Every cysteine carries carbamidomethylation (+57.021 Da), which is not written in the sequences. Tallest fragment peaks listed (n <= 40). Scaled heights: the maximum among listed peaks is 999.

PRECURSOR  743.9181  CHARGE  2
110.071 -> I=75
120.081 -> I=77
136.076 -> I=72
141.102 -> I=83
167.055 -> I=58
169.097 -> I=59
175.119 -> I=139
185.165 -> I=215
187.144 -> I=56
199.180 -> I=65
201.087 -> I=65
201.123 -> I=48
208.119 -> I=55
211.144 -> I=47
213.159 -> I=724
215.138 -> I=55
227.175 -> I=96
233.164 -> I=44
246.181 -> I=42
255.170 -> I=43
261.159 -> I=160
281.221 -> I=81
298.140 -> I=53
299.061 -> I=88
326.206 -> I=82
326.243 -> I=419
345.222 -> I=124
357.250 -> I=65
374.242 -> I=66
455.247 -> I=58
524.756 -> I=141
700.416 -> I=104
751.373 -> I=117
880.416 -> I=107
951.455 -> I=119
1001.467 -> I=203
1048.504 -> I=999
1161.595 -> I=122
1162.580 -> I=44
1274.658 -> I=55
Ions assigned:
ion	m/z
y1 +R	175.119
y3 +AV	345.222
y7	751.373
y8 +E	880.416
y9 +A	951.455
y10 +P	1048.504
y10^2+	524.756
y11 +L	1161.595
b2 +LV	213.159
b3 +I	326.243
a2	185.165
int PA-CO	141.102
int PA	169.097
int IL-CO	199.180
int AE	201.087
int LP	211.144
int IL	227.175
int PAE	298.140
imm(F)	120.081
ID: LVILPAESGFDAVR
How sure: firm
Chemical formula: C68H111N17O20
Error: +1.7 ppm
Matched intensity: 71%
Observed mass: 1485.822 Da

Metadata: The digestion used trypsin. MS2 spectra: HCD, acquired on Q Exactive.